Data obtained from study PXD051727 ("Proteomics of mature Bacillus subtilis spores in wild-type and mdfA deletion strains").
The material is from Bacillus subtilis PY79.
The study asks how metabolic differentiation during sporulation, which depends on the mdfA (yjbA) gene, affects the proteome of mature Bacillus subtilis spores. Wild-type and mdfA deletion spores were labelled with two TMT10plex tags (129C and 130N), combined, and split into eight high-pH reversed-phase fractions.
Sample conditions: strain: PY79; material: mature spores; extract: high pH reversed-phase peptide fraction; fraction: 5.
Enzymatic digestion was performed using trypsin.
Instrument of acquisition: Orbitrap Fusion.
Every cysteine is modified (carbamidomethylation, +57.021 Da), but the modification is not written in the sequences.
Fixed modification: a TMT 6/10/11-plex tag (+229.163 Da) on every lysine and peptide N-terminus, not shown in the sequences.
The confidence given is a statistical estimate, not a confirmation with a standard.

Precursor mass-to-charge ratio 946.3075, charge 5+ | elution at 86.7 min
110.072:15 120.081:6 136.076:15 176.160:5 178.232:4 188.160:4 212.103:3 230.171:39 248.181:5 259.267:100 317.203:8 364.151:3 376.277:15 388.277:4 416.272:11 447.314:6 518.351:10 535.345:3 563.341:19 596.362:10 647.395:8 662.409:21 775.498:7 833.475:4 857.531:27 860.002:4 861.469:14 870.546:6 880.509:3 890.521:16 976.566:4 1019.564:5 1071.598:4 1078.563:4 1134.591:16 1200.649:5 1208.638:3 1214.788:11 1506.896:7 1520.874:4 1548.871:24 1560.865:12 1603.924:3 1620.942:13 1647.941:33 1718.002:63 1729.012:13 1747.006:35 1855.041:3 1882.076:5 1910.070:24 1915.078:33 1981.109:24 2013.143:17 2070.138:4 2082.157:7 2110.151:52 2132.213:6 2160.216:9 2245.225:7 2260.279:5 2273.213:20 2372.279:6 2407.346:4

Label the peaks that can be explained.
376.277 y1 | 447.314 y2 | 518.351 y3 | 647.395 y4 | 857.531 y6 | 1214.788 y7 | 1506.896 y9 | 1620.942 y10 | 1718.002 y11 | 1855.041 y12 | 2070.138 y14 | 317.203 b1 | 416.272 b2 | 563.341 b3 | 662.409 b4 | 775.498 b5 | 890.521 b6 | 1019.564 b7 | 1603.924 y10-NH3 | 1729.012 b12-NH3 | 388.277 a2 | 535.345 a3 | 364.151 int. YAE | 861.469 int. PNYEK | 110.072 imm. H | 120.081 imm. F | 136.076 imm. Y | 230.171 tag ion

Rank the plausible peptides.
SVFVLDENGKVVYAEYVSEATNHPNYEKPIEAAK
Probability correct: 0.90

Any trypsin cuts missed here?
1 left uncut: after K10.

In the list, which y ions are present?
y1, y2, y3, y4, y6, y7, y9, y10, y11, y12 and y14.